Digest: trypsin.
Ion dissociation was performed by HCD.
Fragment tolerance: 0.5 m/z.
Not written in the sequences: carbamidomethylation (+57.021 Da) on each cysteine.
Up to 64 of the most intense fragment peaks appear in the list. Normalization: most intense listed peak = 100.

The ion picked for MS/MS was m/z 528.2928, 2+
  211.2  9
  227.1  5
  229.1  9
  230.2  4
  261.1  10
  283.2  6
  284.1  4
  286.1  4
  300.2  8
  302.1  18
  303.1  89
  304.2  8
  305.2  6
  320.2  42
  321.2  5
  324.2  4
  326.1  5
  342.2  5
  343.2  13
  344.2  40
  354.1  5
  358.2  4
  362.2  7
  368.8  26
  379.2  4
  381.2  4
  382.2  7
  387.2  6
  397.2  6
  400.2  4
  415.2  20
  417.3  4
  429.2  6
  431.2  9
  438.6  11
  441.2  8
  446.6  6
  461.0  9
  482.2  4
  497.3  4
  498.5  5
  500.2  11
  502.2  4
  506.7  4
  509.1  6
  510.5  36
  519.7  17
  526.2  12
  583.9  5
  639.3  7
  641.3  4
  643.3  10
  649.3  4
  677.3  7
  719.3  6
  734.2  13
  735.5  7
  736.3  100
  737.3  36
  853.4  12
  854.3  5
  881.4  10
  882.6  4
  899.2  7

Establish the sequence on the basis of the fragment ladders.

Given a precursor m/z of 528.2928 and a charge of 2+, the neutral mass equals 1054.571 Da.

y series | from C-terminus | start H2O + H+ (19.018):
y(n) 379.2: +360.2 = an unresolved gap
y(n) 526.2: +147.0 = F
y(n) 639.3: +113.1 = L/I
y(n) 736.3: +97.0 = P
Last y -> MH+ (whole peptide): 319.3 = possibly R + Y

Take a proton (1.007) as the start and read the b series from the N-terminus:
b(n) 417.3: +416.3 = an unresolved gap
b(n) 677.3: +260.0 = possibly E + M, or F + L/I, or L/I + M(+15.99), or P + Y
b(n) 734.2: +56.9 = G
b(n) 881.4: +147.2 = F
End of the b ladder to MH+ - H2O: 156.2 = R

So far the sequence reads (319.3 Da)PLFGFR, with masses in place of the unread parts. Leu and Ile weigh the same, so both are written L.

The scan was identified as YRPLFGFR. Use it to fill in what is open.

Gap 319.3 -> YR (319.164)
Whole peptide: calculated 1054.571 Da, measured 1054.571.

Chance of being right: 0.99
Fragment assignments: 736.3 [y6] | 303.1 [b2-NH3] | 320.2 [b2 or y5++] | 737.3 [y6 iso1] | 368.8 [y6++] | 302.1 [b2-H2O] | 734.2 [b6] | 853.4 [a7] | 526.2 [y4] | 881.4 [b7] | 441.2 [b7++] | 639.3 [y5] | 677.3 [b5] | 719.3 [y6-NH3] | 509.1 [y4-NH3] | 379.2 [y3] | 400.2 [b3-NH3] | 417.3 [b3]